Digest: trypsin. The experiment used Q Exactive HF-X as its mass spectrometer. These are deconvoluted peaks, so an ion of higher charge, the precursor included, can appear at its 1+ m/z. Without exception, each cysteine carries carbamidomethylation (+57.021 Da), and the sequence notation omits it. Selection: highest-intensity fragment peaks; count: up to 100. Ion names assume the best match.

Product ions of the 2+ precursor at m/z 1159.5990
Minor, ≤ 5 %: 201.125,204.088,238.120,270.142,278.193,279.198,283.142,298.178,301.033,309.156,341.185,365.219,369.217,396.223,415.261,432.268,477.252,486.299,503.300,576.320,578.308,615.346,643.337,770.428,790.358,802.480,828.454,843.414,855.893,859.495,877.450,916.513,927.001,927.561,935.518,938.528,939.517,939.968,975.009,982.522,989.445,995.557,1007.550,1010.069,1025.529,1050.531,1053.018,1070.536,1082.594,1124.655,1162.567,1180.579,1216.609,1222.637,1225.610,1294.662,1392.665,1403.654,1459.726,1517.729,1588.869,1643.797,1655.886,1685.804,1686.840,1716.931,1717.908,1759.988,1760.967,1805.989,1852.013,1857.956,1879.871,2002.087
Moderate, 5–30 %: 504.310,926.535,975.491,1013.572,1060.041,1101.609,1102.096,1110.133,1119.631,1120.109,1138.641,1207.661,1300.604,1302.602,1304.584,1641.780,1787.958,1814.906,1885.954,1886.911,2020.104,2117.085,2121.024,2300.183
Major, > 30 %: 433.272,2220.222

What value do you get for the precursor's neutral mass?
The value is 2317.183 Da, the product of (m/z − 1.00728) and 2.

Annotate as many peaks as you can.
b2+: 201.125
y2+: 279.198
int PGQ: 283.142
b3+: 298.178
int PAPV: 365.219
b4+: 369.217
y4-H2O+: 415.261
y4+: 433.272
y5+: 504.310
y6-NH3+: 615.346
y8+: 802.480
y17-H3PO4++: 828.454
y9+: 859.495
y17++: 877.450
y10+: 916.513
y19++: 975.491
y11+: 1013.572
y21-H2O++: 1050.531
y12-H3PO4+: 1082.594
b11+: 1138.641
y12-H2O+: 1162.567
y12+: 1180.579
b12-H3PO4+: 1207.661
y14-H3PO4+: 1294.662
y14+: 1392.665
b14+: 1459.726
b17-H3PO4+: 1588.869
y17-H3PO4+: 1655.886
b17+: 1686.840
b18-H3PO4+: 1716.931
b19-H3PO4+: 1787.958
b18+: 1814.906
y19-H3PO4+: 1852.013
a19+: 1857.956
b19+: 1885.954
y21-H3PO4+: 2020.104

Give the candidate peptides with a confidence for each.
SLPAPVAQR[+6.0201]PDS[+79.9663]PGGGLQAPGQK[+4.0251]
Match confidence: firm, 99%

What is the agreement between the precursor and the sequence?
Against the calculated m/z of 1159.5985, the error is +0.4 ppm.